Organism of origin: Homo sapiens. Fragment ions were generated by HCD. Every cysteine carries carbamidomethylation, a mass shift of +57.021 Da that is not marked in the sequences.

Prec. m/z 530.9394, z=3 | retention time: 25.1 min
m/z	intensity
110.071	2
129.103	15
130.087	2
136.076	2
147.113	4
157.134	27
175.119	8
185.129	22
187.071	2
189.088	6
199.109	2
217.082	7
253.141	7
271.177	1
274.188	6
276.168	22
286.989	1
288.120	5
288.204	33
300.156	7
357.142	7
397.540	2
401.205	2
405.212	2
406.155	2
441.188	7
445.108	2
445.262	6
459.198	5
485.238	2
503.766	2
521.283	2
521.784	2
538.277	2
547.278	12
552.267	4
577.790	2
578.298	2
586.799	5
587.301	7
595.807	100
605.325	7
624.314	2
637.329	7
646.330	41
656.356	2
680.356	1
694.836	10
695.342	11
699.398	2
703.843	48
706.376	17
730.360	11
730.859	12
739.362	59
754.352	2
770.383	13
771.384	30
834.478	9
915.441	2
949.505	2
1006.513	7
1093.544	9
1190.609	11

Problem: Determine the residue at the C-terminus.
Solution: Arginine, R.

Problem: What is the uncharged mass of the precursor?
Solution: Computed: 1589.796 Da. Method: (m/z − 1.00728) × 3.

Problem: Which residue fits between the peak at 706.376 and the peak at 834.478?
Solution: The distance between the peaks is 128.102, which fits the residue mass of lysine (K), 128.095.

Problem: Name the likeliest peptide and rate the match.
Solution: IADTPSGDKTSLETR
Confidence: 0.99
Not ruled out: none found

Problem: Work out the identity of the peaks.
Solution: 595.807 -> y11++, 739.362 -> y14++, 703.843 -> y13++, 646.330 -> y12++, 157.134 -> a2+, 276.168 -> y2+, 185.129 -> b2+, 706.376 -> y6+, 730.859 -> y14-NH3++, 547.278 -> y10++, 1190.609 -> y11+, 730.360 -> y14-H2O++, 695.342 -> y13-NH3++, 694.836 -> y13-H2O++, 1093.544 -> y10+, 834.478 -> y7+, 175.119 -> y1+, 1006.513 -> y9+, 605.325 -> y5+, 217.082 -> int(DT), 637.329 -> y12-H2O++, 587.301 -> y11-NH3++, 300.156 -> b3+, 357.142 -> int(PSGD), 189.088 -> int(TS), 586.799 -> y11-H2O++, 288.120 -> int(ADT), 401.205 -> b4+, 538.277 -> y10-H2O++, 485.238 -> b10-NH3++, 405.212 -> y3+, 187.071 -> int(AD), 199.109 -> int(TP), 949.505 -> y8+, 503.766 -> y9++

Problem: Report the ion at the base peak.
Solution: m/z: 595.807 | Ion: y11++ | Description: the last 11 residues (PSGDKTSLETR), charge 2+

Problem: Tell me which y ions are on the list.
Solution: y1, y2, y3, y5, y6, y7, y8, y9, y10, y11, y12, y13 and y14.

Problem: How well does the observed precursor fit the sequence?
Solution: We calculate m/z 530.9372, so the error is +4.2 ppm.

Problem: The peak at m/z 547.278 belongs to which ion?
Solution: Ion y10++ is the peak at m/z 547.278: the last 10 residues (SGDKTSLETR), charge 2+.